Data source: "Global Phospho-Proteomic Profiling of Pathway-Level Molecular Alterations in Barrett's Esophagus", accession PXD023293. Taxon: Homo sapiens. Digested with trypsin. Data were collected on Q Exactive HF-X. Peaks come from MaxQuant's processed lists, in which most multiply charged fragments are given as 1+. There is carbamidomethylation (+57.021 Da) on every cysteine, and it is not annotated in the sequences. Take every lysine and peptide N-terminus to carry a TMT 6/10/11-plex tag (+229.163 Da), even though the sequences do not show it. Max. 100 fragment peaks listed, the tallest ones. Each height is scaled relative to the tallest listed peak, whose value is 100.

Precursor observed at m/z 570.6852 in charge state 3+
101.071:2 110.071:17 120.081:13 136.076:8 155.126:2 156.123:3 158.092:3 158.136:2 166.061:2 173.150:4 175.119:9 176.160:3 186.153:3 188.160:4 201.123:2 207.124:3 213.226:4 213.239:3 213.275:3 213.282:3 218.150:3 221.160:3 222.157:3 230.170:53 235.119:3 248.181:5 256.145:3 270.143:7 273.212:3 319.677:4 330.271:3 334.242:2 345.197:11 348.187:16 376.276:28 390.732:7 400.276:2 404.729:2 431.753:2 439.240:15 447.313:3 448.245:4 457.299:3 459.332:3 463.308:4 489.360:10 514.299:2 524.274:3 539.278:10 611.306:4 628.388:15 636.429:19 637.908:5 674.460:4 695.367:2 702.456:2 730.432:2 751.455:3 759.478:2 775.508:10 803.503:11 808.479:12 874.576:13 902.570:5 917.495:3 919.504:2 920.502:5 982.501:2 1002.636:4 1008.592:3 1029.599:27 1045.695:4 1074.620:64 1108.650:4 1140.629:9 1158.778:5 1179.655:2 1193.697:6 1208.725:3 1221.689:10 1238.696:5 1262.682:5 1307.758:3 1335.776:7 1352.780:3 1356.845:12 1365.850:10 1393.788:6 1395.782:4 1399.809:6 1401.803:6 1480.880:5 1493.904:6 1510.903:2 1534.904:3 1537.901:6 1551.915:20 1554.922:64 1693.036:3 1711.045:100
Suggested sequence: DKTVGDFLK
Reliability: secure, 99%
Next best: -
Modified residues: only the fixed ones
Formula: C70[13C]12H135N14[15N]3O21
Matched intensity: 34%
Backbone bonds with an ion: 8 of 8
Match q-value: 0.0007
Protein match: 2'-5'-oligoadenylate synthase 3 (OAS3, Q9Y6K5)
Position in protein: 1020-1028
Precursor neutral mass: 1709.034 Da
Order taken from the database: none
Marked peaks:
| m/z | ion |
|---|---|
| 1074.620 | b6 |
| 230.170 | intact tag |
| 376.276 | y1 |
| 636.429 | y3 |
| 120.081 | Imm-F |
| 874.576 | a4 |
| 808.479 | y5 |
| 803.503 | b3 |
| 345.197 | b1 |
| 489.360 | y2 |
| 775.508 | a3 |
| 1365.850 | y8 |
| 1221.689 | b7 |
| 1193.697 | a7 |
| 902.570 | b4 |
| 674.460 | a2 |
| 1008.592 | y7 |
| 751.455 | y4 |
| 702.456 | b2 |